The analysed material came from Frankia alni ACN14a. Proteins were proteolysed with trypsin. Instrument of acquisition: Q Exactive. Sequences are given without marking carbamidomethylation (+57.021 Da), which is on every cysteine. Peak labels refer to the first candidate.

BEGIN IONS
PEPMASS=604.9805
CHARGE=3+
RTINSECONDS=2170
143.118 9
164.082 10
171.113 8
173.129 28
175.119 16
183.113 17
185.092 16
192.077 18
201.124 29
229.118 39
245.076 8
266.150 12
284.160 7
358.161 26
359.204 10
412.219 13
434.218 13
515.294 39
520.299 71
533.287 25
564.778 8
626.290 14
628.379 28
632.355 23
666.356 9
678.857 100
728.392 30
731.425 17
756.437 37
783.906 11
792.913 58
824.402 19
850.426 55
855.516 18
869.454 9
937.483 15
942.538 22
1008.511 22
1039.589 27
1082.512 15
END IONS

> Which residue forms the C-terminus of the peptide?
The residue is arginine (R).

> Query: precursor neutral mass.
Take the m/z, subtract 1.00728, multiply what remains by 3, and you get 1811.920 Da.

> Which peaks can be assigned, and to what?
mz,ion
678.857,y11++
792.913,y13++
850.426,y14++
229.118,b2
728.392,y12++
201.124,a2
358.161,b3
533.287,y4
632.355,y5
731.425,y6
175.119,y1
1082.512,b9
626.290,internal PREQD
434.218,y3
783.906,y13-H2O++
245.076,internal DE

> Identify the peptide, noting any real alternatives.
* LDEVPREQDVVVVCR [almost certain, 99%]
Probably co-isolated: VAPSVQLGVSPR, 2+, precursor 605.35. Ions: b2 171.113, y3 359.204, y5 515.294, y6 628.379, y7 756.437, y9 942.538, y10 1039.589